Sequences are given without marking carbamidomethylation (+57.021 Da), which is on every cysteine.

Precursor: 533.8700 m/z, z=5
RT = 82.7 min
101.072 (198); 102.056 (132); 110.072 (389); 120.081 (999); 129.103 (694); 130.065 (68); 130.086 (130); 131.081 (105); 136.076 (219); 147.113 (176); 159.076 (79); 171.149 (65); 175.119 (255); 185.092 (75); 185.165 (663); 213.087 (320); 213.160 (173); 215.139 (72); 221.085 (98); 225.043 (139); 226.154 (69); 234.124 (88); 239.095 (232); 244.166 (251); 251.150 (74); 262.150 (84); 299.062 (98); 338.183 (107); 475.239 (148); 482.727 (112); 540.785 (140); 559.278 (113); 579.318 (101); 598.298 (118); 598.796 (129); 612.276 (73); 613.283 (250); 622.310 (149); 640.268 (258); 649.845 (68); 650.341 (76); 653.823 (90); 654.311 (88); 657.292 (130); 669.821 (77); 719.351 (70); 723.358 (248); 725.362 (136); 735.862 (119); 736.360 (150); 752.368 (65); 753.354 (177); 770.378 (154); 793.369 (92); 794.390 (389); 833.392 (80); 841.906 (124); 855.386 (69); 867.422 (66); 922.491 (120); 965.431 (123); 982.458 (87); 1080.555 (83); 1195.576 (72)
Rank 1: VIQEGRGELPDFQDGTKATFHYR selected as M+1 - 0.90
PTMs: none
Calculated monoisotopic mass: 2663.3092 Da
Matched intensity: 57%
Bond coverage: 13 of 22
From protein: AH receptor-interacting protein (AIP, O00170)
Position in protein: 17-39
Precursor neutral mass: 2664.314 Da (M+1 peak)
Residues whose order the peaks leave open: V1-I2, Q3-L9, F12-Q13, G15-T16
Annotated peaks:
175.119	y1
338.183	y2
475.239	y3
622.310	y4
723.358	y5
794.390	y6
922.491	y7
1080.555	y9
540.785	y9++
1195.576	y10
598.298	y10++
735.862	y12++
793.369	y13++
841.906	y14++
213.160	b2
653.823	y11-NH3++
833.392	y14-NH3++
982.458	y17-H2O++
185.165	a2
131.081	internal-GT-CO
159.076	internal-GT
185.092	internal-PD-CO
213.087	internal-PD
101.072	Q immonium
102.056	E immonium
110.072	H immonium
120.081	F immonium
136.076	Y immonium
598.796	y10++ isotope
736.360	y12++ isotope

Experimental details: This one is from Homo sapiens. Sample conditions: material: peripheral blood mononuclear cells; treatment: untreated control; extract: cytoplasmic proteins; method: LC-MS/MS, Q Exactive. Proteins were subjected to digestion with trypsin. The technique used to fragment the peptides was HCD.